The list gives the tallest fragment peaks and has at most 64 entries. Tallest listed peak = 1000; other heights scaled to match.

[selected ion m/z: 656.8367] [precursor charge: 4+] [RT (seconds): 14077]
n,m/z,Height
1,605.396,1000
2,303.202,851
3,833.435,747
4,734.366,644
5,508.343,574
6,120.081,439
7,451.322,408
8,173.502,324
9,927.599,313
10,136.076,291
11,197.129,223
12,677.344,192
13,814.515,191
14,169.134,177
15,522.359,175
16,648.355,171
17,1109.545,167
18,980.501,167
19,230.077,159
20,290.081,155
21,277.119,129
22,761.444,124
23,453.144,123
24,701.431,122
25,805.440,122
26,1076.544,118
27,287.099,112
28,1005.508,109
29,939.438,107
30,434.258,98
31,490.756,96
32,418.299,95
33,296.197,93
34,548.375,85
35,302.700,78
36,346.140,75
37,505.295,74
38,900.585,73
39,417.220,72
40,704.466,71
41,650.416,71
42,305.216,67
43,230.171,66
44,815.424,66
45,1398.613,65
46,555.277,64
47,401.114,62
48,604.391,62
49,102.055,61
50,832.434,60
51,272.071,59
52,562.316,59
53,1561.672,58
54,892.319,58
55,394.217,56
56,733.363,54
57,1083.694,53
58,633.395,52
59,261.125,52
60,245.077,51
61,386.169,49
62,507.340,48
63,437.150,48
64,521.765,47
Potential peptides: {"(tmtpro)-EAGDGVFEC(cam)EYYPVVPGK(tmtpro)": "99%"}
Modifications: a TMTpro tag on the N-terminus, carbamidomethylation on C9 and a TMTpro tag on K18 | Theoretical neutral mass: 2623.3125 Da | Share of listed intensity explained: 70% | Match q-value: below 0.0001 | Source protein: Filamin-C (Flnc, Q8VHX6) | Organism: Mus musculus | Precursor neutral mass: 2623.318 Da
Identified fragments:
- 102.055: E immonium
- 120.081: F immonium
- 136.076: Y immonium
- 169.134: internal PV-CO
- 197.129: internal PV
- 230.077: internal GDG
- 261.125: internal YP
- 272.071: internal EC(cam)-H2O
- 277.119: internal FE
- 290.081: internal EC(cam)
- 296.197: internal PVV
- 303.202: y3^2
- 305.216: intact tag
- 434.258: b1
- 437.150: internal FEC(cam)
- 451.322: y1
- 453.144: internal C(cam)EY
- 505.295: b2
- 508.343: y2
- 562.316: b3
- 605.396: y3
- 677.344: b4
- 704.466: y4
- 734.366: b5
- 805.440: a6
- 815.424: b6-H2O
- 833.435: b6
- 900.585: y6
- 980.501: b7
- 1109.545: b8
- 1398.613: b10
- 1561.672: b11

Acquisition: Organism: Mus musculus. The protein sample was treated with trypsin for digestion. The spectra come from Orbitrap Fusion, and fragmentation was by HCD.